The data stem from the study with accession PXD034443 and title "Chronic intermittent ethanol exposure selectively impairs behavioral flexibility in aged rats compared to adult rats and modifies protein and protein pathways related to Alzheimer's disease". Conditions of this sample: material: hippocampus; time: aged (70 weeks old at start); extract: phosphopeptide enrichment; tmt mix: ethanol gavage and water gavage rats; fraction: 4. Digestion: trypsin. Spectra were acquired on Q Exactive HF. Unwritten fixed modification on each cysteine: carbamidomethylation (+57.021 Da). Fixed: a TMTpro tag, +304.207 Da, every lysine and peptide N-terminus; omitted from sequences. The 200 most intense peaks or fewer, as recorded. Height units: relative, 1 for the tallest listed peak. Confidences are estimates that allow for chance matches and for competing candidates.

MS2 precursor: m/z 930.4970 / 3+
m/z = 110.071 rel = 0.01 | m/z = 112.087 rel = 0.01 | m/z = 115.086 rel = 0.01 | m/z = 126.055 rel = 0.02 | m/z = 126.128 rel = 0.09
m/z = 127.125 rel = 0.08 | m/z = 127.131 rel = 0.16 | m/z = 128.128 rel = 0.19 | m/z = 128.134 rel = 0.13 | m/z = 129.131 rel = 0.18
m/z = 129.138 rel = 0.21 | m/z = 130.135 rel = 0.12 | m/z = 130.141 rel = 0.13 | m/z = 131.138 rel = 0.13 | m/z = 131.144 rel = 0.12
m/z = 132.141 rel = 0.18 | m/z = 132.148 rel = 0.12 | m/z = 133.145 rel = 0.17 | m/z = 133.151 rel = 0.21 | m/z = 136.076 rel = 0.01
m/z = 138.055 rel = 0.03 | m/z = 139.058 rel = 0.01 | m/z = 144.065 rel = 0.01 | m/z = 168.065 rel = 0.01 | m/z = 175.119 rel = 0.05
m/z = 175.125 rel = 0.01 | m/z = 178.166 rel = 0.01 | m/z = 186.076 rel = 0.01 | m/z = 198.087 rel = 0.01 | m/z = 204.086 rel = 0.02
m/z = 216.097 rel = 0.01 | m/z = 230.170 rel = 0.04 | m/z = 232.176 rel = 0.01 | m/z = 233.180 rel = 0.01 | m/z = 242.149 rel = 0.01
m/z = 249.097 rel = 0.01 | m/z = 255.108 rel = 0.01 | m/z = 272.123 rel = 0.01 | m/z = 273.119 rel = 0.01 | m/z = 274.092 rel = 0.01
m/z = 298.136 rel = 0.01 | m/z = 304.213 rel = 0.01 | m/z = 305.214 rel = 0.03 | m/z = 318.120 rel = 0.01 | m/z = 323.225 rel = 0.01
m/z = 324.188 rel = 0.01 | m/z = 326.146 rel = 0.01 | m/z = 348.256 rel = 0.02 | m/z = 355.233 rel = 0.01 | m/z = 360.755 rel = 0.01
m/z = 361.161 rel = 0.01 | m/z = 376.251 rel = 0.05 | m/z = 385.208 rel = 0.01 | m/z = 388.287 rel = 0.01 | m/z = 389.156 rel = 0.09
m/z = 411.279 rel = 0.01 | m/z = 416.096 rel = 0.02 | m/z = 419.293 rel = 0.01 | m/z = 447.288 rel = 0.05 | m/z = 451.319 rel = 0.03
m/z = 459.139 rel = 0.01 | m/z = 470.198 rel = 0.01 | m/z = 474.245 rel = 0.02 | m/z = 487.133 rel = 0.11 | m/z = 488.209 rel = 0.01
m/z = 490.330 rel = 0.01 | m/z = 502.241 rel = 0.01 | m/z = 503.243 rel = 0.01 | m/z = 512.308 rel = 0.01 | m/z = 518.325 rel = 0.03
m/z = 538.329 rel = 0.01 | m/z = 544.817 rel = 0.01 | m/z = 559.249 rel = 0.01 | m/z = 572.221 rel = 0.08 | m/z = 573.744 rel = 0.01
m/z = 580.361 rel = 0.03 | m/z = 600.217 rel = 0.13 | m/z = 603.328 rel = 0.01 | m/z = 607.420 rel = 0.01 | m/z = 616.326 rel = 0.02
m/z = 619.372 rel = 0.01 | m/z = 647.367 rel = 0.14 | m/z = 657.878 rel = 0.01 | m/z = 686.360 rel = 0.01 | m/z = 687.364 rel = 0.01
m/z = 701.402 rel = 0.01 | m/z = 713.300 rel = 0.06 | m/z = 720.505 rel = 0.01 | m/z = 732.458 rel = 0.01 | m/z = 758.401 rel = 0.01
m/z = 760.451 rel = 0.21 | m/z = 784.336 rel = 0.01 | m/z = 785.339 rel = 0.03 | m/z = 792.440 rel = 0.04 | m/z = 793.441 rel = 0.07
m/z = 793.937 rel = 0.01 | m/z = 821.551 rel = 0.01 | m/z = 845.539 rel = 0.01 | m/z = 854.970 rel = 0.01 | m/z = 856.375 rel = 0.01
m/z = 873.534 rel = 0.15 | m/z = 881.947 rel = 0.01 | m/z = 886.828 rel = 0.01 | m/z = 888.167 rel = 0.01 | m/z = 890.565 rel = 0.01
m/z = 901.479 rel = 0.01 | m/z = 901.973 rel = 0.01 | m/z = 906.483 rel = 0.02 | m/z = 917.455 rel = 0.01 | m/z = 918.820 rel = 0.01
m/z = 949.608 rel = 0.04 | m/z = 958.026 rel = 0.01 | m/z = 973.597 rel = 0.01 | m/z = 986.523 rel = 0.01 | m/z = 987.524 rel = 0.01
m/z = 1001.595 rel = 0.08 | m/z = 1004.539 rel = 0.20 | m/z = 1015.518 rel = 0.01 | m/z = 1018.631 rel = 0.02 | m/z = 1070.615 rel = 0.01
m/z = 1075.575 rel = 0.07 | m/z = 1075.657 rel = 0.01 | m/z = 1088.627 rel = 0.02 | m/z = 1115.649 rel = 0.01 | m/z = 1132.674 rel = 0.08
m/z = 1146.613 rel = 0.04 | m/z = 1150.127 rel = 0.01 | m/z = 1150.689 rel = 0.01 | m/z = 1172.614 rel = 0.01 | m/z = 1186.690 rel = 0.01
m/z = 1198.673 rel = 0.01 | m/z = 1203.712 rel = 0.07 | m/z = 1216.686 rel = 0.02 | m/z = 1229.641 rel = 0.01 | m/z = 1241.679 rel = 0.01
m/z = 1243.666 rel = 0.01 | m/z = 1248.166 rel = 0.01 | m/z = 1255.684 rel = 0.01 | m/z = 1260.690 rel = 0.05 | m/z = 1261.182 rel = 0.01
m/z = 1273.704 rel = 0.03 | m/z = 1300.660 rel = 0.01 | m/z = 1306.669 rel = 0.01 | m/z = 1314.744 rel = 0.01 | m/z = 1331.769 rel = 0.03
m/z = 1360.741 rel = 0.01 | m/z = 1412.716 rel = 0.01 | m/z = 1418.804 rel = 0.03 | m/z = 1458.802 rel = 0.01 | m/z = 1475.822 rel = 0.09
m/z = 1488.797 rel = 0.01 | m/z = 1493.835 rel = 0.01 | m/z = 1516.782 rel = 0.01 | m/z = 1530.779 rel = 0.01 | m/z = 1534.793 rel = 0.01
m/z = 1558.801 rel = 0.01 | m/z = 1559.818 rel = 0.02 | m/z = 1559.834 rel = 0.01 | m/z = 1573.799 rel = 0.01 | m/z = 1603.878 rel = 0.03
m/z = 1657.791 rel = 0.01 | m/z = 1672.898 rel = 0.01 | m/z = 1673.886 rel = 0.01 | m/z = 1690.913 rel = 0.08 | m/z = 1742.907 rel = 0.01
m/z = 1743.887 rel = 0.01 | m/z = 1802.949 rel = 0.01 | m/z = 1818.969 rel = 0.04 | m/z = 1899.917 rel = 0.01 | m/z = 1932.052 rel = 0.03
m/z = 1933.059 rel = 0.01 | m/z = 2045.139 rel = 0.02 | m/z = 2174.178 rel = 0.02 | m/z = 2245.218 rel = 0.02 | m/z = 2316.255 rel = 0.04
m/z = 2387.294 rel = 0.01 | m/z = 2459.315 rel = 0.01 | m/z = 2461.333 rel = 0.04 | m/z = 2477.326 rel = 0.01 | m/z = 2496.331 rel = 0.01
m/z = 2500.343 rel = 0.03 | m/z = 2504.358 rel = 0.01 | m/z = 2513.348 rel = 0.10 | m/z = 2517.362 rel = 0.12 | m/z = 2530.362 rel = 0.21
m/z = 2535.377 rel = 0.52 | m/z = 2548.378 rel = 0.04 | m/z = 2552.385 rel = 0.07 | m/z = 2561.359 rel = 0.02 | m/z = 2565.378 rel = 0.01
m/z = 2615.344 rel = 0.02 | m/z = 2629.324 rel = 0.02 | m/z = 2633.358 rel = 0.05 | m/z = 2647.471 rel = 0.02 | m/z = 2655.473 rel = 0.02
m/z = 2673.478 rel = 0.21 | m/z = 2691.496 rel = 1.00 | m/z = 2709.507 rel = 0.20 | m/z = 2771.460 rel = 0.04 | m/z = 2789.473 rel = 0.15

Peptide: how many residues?
Its length is 21 residues.

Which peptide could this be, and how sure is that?
AAAELLQSQGSQAGGS[Phospho]QTLKR (confidence 99%)

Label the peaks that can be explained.
* 175.119 = y1
* 607.420 = y2
* 304.213 = y2++
* 720.505 = y3
* 360.755 = y3++
* 821.551 = y4
* 411.279 = y4++
* 949.608 = y5
* 1516.782 = y11
* 1573.799 = y12
* 1015.518 = y16++
* 376.251 = b1
* 447.288 = b2
* 518.325 = b3
* 647.367 = b4
* 760.451 = b5
* 873.534 = b6
* 1001.595 = b7
* 1088.627 = b8
* 1216.686 = b9
* 1273.704 = b10
* 1360.741 = b11
* 1488.797 = b12
* 1559.818 = b13
* 2615.344 = b20
* 1018.631 = y6-H3PO4
* 1075.657 = y7-H3PO4
* 538.329 = y7-H3PO4++
* 1132.674 = y8-H3PO4
* 1203.712 = y9-H3PO4
* 1331.769 = y10-H3PO4
* 1412.716 = y10-NH3
* 1418.804 = y11-H3PO4
* 1475.822 = y12-H3PO4
* 1603.878 = y13-H3PO4
* 1690.913 = y14-H3PO4
* 1818.969 = y15-H3PO4
* 1899.917 = y15-NH3
* 1932.052 = y16-H3PO4
* 2045.139 = y17-H3PO4
* 2174.178 = y18-H3PO4
* 2245.218 = y19-H3PO4
* 2316.255 = y20-H3PO4
* 1070.615 = b8-H2O
* 1198.673 = b9-H2O
* 1255.684 = b10-H2O
* 1742.907 = b16-H3PO4
* 348.256 = a1
* 419.293 = a2
* 490.330 = a3
* 619.372 = a4
* 732.458 = a5
* 845.539 = a6
* 973.597 = a7
* 2789.473 = parent
* 255.108 = int SQG-H2O
* 272.123 = int AAE
* 273.119 = int SQG
* 355.233 = int LLQ
* 385.208 = int AAEL
* 112.087 = immonium R-NH3
* 305.214 = whole tag
* 126.128 = tag reporter
* 127.125 = tag reporter
* 127.131 = tag reporter
* 128.128 = tag reporter
* 128.134 = tag reporter
* 129.131 = tag reporter
* 129.138 = tag reporter
* 130.135 = tag reporter
* 130.141 = tag reporter
* 131.138 = tag reporter
* 131.144 = tag reporter
* 132.141 = tag reporter
* 132.148 = tag reporter
* 133.145 = tag reporter
* 133.151 = tag reporter
* 1933.059 = y16-H3PO4 iso1

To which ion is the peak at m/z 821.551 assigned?
m/z 821.551: y4, the last 4 residues (TLKR), charge 1+.

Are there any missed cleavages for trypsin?
It contains 1, located after K20.

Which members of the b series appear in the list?
b1, b2, b3, b4, b5, b6, b7, b8, b9, b10, b11, b12, b13 and b20.